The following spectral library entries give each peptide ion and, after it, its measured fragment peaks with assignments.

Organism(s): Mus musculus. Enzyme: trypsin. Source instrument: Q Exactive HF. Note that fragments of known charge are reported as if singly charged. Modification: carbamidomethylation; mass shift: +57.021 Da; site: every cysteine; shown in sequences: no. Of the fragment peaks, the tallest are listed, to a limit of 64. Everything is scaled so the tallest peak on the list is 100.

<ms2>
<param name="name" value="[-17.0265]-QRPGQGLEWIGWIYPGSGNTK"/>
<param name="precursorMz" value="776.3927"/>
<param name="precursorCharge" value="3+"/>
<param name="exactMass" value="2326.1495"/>
<mzs>160.094 187.086 187.143 201.122 216.113 232.092 244.108 248.160 268.140 272.176 299.136 316.129 357.192 362.203 396.150 412.200 413.177 419.226 460.214 474.212 496.214 506.260 518.254 532.239 533.754 550.271 563.276 568.351 582.287 603.307 607.295 642.313 660.330 692.388 696.349 720.379 727.318 805.383 821.427 823.392 849.419 864.381 936.480 1007.506 1019.524 1026.028 1035.499 1118.562 1120.587 1122.575 1148.586 1150.580 1177.598 1179.579 1181.595 1205.605 1215.600 1348.735 1363.688 1391.686 1393.679 1476.802 1477.772 1504.755</mzs>
<intensities>6 5 3 2 6 4 14 2 6 7 2 2 7 4 4 2 4 4 3 4 3 5 2 7 2 3 19 3 2 2 6 19 100 5 4 9 3 9 9 50 66 3 13 10 3 2 31 2 15 6 19 3 4 12 2 54 14 2 10 9 2 4 6 2</intensities>
<annotation>"" "" "" "" "internal-GW-CO" "" "internal-GW" "y2" "b2" "" "internal-PGSG" "internal-EW" "internal-WIG" "y3" "" "y8++" "internal-PGSGN" "y4" "" "" "" "y5" "b9++" "" "" "b5" "y6" "" "internal-PGQGLE" "b11++" "b6" "y7-H2O" "y7" "a7" "b12++" "b7" "" "y8-H2O" "a8" "y8" "b8" "" "y9" "a9" "" "" "b9" "" "a10" "" "b10" "" "" "y11" "" "b11" "" "" "a12" "b12" "" "" "" "b13"</annotation>
</ms2>
Estimated confidence: secure

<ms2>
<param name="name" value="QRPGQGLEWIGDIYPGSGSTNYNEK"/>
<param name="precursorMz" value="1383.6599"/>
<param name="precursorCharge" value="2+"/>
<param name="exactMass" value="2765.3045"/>
<mzs>192.084 209.090 217.732 258.145 260.450 268.140 276.156 278.113 283.141 285.166 351.247 355.159 373.172 390.197 451.193 469.205 539.304 553.261 584.231 601.261 650.276 667.306 747.309 764.319 768.355 838.469 849.423 850.412 866.447 878.370 879.389 912.404 999.441 1007.404 1019.503 1052.513 1056.462 1057.446 1135.490 1137.455 1137.652 1138.603 1148.582 1149.557 1153.510 1165.602 1167.614 1316.574 1320.642 1337.661 1430.653 1433.711 1450.734 1568.771 1569.785 1585.791 1586.825 1595.785 1596.800 1597.775 1613.794 1838.913 2749.273</mzs>
<intensities>3 3 3 9 3 14 5 6 4 9 3 4 9 13 4 4 3 17 5 7 4 10 4 8 9 4 4 3 19 5 3 9 4 10 3 12 6 5 25 6 4 4 4 4 100 13 5 17 48 88 8 7 11 13 19 9 24 5 21 24 44 5 34</intensities>
<annotation>"" "" "" "y2-H2O" "" "b2-NH3" "y2" "internal-NY" "internal-PGQ" "b2" "" "" "y3-NH3" "y3" "" "" "" "y4" "" "" "y5-NH3" "y5" "" "y14-NH3++" "y6" "" "b8-NH3" "" "b8" "" "" "y8" "y9" "" "" "b9" "y10" "" "y11-H2O" "" "" "" "b10-NH3" "" "y11" "b10" "" "y12" "b12-NH3" "b12" "" "b13-NH3" "b13" "" "" "" "" "b14-H2O" "b14-NH3" "" "b14" "" ""</annotation>
</ms2>
Estimated confidence: secure

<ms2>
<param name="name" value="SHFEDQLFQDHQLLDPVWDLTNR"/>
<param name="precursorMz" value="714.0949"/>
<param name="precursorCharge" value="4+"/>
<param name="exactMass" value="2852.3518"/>
<mzs>197.101 197.127 208.070 210.024 215.137 225.097 227.101 246.155 272.132 284.085 285.085 289.159 302.093 312.154 369.173 372.164 387.187 390.207 397.169 415.181 455.221 472.249 486.264 498.226 500.266 501.206 503.291 571.316 601.296 607.320 611.304 616.231 618.316 633.266 656.270 684.400 722.343 744.287 770.346 786.380 787.369 797.483 804.394 839.365 850.401 857.375 898.530 903.458 976.445 997.467 1000.513 1004.441 1011.616 1110.542 1132.505 1247.525 1401.611 1482.666 1483.686 1512.640 1625.717 1629.738 1835.821 1853.832</mzs>
<intensities>3 4 6 3 4 46 4 9 4 6 10 3 11 3 6 19 7 16 7 8 4 19 3 7 6 7 51 16 3 3 4 8 57 3 3 20 6 15 3 5 13 14 100 5 3 13 51 3 3 10 4 6 11 4 3 5 12 3 3 23 17 13 8 31</intensities>
<annotation>"a2" "internal-PV" "" "" "internal-LT" "b2" "" "" "y2-NH3" "" "" "y2" "" "internal-DPV" "" "b3" "" "y3" "" "" "" "" "y4-NH3" "" "" "b4" "y4" "" "y5-NH3" "" "" "b5" "y5" "" "" "" "" "b6" "" "y6-H2O" "y6-NH3" "" "y6" "b7-H2O" "" "b7" "" "y7" "a8" "" "y8" "b8" "" "" "b9" "b10" "" "" "" "b12" "b13" "" "b15-H2O" "b15"</annotation>
</ms2>
Estimated confidence: secure

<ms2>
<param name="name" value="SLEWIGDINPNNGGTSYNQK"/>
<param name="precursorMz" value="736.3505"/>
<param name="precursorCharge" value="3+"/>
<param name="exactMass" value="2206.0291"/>
<mzs>156.077 157.060 159.091 167.081 173.128 183.112 184.107 195.076 201.123 212.102 223.108 228.134 229.153 240.134 243.109 258.144 270.124 272.176 275.171 286.139 288.134 298.118 316.129 326.146 330.130 330.165 337.151 355.160 366.142 371.229 372.190 389.213 400.181 406.135 411.203 429.214 471.227 472.217 480.223 484.260 488.252 498.235 516.245 552.277 584.313 629.330 639.309 740.356 780.355 797.378 801.372 837.387 854.401 951.419 968.440 973.381 1065.465 1082.484 1145.486 1161.519 1162.510 1179.536 1276.552 1471.747</mzs>
<intensities>8 4 33 7 100 6 6 6 62 22 5 11 7 7 7 16 8 16 6 23 9 14 19 11 6 46 5 15 4 5 9 23 9 4 4 4 6 8 5 5 9 10 28 15 5 9 25 12 4 22 4 6 38 11 31 4 8 12 13 4 39 59 5 38</intensities>
<annotation>"" "" "imm W" "" "a2" "b2-H2O" "internal-NP-CO" "" "b2" "internal-NP" "" "internal-IN" "" "" "internal-NQ" "y2-NH3" "" "" "y2" "internal-IGD" "internal-EW-CO" "internal-EW-H2O" "internal-EW" "internal-NPN" "" "b3" "" "" "" "" "y3-NH3" "y3" "internal-GDIN" "" "internal-LEW-H2O" "internal-LEW" "" "internal-WIGD" "" "" "a4" "b4-H2O" "b4" "y4" "" "b5" "y5" "y6" "y7-NH3" "y7" "b7" "" "y8" "y9-NH3" "y9" "" "y10-NH3" "y10" "" "y11-H2O" "y11-NH3" "y11" "y12-NH3" ""</annotation>
</ms2>
Estimated confidence: secure

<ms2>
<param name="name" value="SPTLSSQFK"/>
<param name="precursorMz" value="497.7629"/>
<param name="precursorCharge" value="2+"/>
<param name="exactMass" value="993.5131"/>
<mzs>70.065 72.081 74.060 84.044 84.080 85.010 86.096 88.039 92.016 101.070 104.052 110.071 119.052 120.080 129.102 130.050 130.086 135.047 136.075 143.117 147.112 157.060 157.097 160.042 169.134 171.112 173.128 175.070 175.118 178.053 181.097 185.092 187.144 189.086 192.101 197.128 199.107 201.122 210.025 215.138 221.094 223.106 225.098 226.190 231.112 237.122 247.106 249.122 259.107 268.129 277.118 286.140 294.180 297.025 325.169 370.967 396.716 401.052 509.269 596.300 631.347 709.383 730.408 810.429</mzs>
<intensities>100 20 26 15 33 15 54 9 10 20 29 24 23 45 26 6 18 33 56 6 21 8 48 6 6 13 9 13 9 22 7 33 23 8 13 6 10 6 34 7 9 6 11 8 7 15 6 16 8 12 7 6 23 6 6 11 7 6 9 30 11 10 8 14</intensities>
<annotation>"imm P" "" "imm T" "imm Q-NH3" "imm K-NH3" "" "imm L/I" "" "" "imm Q" "" "" "" "imm F" "y1-H2O" "" "y1-NH3" "" "" "" "y1" "" "a2" "" "" "" "" "" "" "" "" "b2" "" "" "" "" "" "" "" "" "" "" "" "" "" "" "" "" "" "b3-H2O" "" "b3" "y2" "" "" "" "y7-H2O++" "" "y4" "y5" "" "y6" "" "y7"</annotation>
</ms2>
Estimated confidence: secure